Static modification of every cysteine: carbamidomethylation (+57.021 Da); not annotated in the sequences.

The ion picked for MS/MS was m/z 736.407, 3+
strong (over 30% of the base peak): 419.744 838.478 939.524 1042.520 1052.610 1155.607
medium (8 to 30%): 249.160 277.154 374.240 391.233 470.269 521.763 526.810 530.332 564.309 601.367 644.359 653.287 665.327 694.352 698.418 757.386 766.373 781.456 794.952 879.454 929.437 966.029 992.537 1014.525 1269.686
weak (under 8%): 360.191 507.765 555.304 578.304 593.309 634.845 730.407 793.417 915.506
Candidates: {"YITLEHGDLILTGT[Dehydrated]PAGVGAVK": "90%"}
Modifications: dehydration on T14; Elemental formula: C101H163N25O30; Backbone bonds with an ion: 13 of 21; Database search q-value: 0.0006; Observed mass: 2206.199 Da; Residues whose order the peaks leave open: Y1-I2, L4-H6, G7-D8, G17-V18, G19-K22
Marked peaks: 249.160 -> a2; 277.154 -> b2; 360.191 -> b3-H2O; 374.240 -> y4; 391.233 -> y9(2+); 419.744 -> y10(2+); 470.269 -> y11(2+); 521.763 -> b9(2+); 526.810 -> y12(2+); 530.332 -> y6; 578.304 -> b10(2+); 601.367 -> y7; 634.845 -> b11(2+); 644.359 -> y20(3+); 698.418 -> y8; 730.407 -> prec-H2O(3+); 757.386 -> b6; 781.456 -> y9; 838.478 -> y10; 915.506 -> y19(2+); 929.437 -> b8; 939.524 -> y11; 966.029 -> y20(2+); 1014.525 -> a9; 1042.520 -> b9; 1052.610 -> y12; 1155.607 -> b10

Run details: Biological source: Adineta vaga. The sample: material: whole animal soluble protein extract. Peptides were generated by digestion with trypsin. The mass spectrometer used for acquisition was timsTOF Pro.